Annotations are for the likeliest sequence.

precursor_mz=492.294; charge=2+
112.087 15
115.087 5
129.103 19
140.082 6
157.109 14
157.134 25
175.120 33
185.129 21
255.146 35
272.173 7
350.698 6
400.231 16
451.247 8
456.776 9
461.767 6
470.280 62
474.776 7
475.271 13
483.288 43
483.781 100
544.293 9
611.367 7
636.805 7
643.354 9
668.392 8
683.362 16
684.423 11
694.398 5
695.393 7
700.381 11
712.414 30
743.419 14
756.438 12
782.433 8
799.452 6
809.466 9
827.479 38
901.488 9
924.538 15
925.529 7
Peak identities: 175.120 is y1 +R, 272.173 is y2 +P, 544.293 is y5 +NGT, 643.354 is y6 +V, 756.438 is y7 +L, 827.479 is y8 +A, 611.367 is b6, 712.414 is b7 +T, 809.466 is b8 +P, 157.109 is y1-H2O, 255.146 is y2-NH3, 694.398 is b7-H2O, 695.393 is b7-NH3, 684.423 is a7, 483.288 is parent-H2O^2, 483.781 is parent-NH3^2, 157.134 is internal AL-CO, 185.129 is internal AL, 112.087 is imm R-NH3
Candidate: RALVNGTPR
Match confidence: strong
Other contenders: ALVNGTPRR (very weak)
More than one peptide fits the precursor and some of the fragments.
Modified residues: none
Formula: C41H74N16O12
Protein: Large ribosomal subunit protein bL28 (rpmB, A0A1M6KG55)
Measured neutral mass: 982.573 Da
Cleavage: one end was not made by the enzyme
Order not fixed by the main ion series: N5-G6

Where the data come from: The sample analysed here came from Desulfofundulus sp. TPOSR. Cleavage enzyme: trypsin. Data were collected with HCD fragmentation on Orbitrap Exploris 480.